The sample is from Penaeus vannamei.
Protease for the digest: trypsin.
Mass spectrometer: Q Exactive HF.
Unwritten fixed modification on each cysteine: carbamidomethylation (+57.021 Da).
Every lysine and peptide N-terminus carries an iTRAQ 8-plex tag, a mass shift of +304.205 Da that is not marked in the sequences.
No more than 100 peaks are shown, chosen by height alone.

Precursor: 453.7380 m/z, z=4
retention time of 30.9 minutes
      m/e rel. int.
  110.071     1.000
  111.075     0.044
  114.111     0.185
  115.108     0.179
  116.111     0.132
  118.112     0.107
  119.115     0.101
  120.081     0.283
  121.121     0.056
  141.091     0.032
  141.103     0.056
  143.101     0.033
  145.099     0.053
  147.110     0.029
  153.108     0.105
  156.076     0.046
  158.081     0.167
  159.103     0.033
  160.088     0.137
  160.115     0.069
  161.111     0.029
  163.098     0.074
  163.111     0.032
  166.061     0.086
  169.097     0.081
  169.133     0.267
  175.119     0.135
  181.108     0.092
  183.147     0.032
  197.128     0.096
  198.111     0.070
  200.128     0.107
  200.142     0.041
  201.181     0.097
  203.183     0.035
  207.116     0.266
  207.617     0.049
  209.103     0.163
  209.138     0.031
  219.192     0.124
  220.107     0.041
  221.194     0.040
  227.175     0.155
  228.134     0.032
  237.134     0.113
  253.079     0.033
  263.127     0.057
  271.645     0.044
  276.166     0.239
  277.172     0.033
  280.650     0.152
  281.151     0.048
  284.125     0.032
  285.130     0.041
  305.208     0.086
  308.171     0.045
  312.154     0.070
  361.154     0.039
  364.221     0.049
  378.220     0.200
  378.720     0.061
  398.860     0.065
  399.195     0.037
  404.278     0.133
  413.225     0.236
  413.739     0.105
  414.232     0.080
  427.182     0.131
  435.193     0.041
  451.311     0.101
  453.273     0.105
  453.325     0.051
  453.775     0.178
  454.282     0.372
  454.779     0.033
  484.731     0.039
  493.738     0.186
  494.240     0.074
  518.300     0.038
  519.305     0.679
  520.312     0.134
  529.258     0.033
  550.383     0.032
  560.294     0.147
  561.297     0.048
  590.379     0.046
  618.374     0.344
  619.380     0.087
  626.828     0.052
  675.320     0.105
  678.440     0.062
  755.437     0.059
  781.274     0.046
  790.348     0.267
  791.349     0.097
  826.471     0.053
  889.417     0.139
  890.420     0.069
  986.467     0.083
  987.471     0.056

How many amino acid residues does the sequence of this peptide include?
Its length is 13 residues.

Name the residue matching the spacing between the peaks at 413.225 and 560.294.
Peak-to-peak difference 147.069; matches phenylalanine (F), residue mass 147.068.

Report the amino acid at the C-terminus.
That is arginine (R).

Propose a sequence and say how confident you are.
- VDVHAPVDDFHTR (prob. 0.99)

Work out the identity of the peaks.
y1 +R	175.119
y2 +T	276.166
y3 +H	413.225
y3++	207.116
y4 +F	560.294
y4++	280.650
y5 +D	675.320
y6 +D	790.348
y7 +V	889.417
y8 +P	986.467
y8++	493.738
y9++ +A	529.258
y10+++ +H	398.860
b1 +V	404.278
b2 +D	519.305
b3 +V	618.374
b4 +H	755.437
b4++	378.220
b5 +A	826.471
b5++	413.739
b9++	626.828
y3-H2O++	198.111
y4-H2O++	271.645
y8-H2O++	484.731
a3	590.379
AP-CO internal	141.103
AP internal	169.097
PV-CO internal	169.133
HA-CO internal	181.108
PV internal	197.128
HA internal	209.103
VH-CO internal	209.138
VH internal	237.134
VHA internal	308.171
PVD internal	312.154
PVDD internal	427.182
immonium H	110.071
reporter	114.111
reporter	115.108
reporter	116.111
reporter	118.112
reporter	119.115
reporter	121.121
immonium H isotope	111.075
y3++ isotope	207.617
y2 isotope	277.172
y4++ isotope	281.151
b4++ isotope	378.720
y10+++ isotope	399.195
y3 isotope	414.232
y8++ isotope	494.240
b2 isotope	520.312
y4 isotope	561.297
b3 isotope	619.380
y6 isotope	791.349
y7 isotope	890.420
y8 isotope	987.471

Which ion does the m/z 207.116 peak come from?
For m/z 207.116, the assignment is y3++: the last 3 residues (HTR), charge 2+.